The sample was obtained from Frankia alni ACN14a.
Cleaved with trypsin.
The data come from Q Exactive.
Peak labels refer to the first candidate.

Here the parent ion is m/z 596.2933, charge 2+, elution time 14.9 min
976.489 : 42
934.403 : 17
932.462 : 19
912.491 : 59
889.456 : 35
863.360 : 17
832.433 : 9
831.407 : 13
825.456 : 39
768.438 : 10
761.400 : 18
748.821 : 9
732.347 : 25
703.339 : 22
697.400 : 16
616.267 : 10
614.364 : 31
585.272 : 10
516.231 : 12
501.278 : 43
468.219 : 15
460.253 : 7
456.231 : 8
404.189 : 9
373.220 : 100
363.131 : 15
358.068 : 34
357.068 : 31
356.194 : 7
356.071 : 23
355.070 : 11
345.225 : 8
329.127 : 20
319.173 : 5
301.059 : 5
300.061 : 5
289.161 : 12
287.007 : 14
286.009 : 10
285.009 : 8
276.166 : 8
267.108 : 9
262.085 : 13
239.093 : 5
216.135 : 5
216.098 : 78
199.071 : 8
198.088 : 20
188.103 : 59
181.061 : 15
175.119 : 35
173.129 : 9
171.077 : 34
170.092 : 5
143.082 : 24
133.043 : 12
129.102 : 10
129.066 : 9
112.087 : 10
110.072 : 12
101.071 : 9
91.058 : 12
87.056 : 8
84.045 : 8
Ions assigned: immonium Q-NH3 (84.045); a1 (87.056); immonium Q (101.071); immonium R-NH3 (112.087); int GA (129.066); y1 (175.119); a2 (188.103); b2-H2O (198.088); b2-NH3 (199.071); b2 (216.098); y2 (276.166); y3-NH3 (356.194); y3 (373.220); y4 (501.278); y5 (614.364); y6-CH4SO (697.400); y6 (761.400); y7-CH4SO (768.438); y8-CH4SO (825.456); y7 (832.433); y8 (889.456); y9-CH4SO (912.491); y9 (976.489)
Proposed sequence: NTSGAM[+15.9949]IQPTR
Confidence: 99%
Molecular formula: C47H82N16O18S
Monoisotopic mass: 1190.5714 Da
Error: +0.6 ppm
Matched intensity: 54%
Protein: N-acetylmuramoyl-L-alanine amidase domain-containing protein (FRAAL6784, Q0RAY3)
Observed mass: 1190.572 Da
Residues the ladder does not order: N1-T2
Probable second peptide in the scan: NM[+15.9949]TVFEHSGR (2+), giving b2 (262.085); y3 (319.173); b3 (363.131); y4 (456.231); y5 (585.272); y6 (732.347); y7 (831.407); y8 (932.462)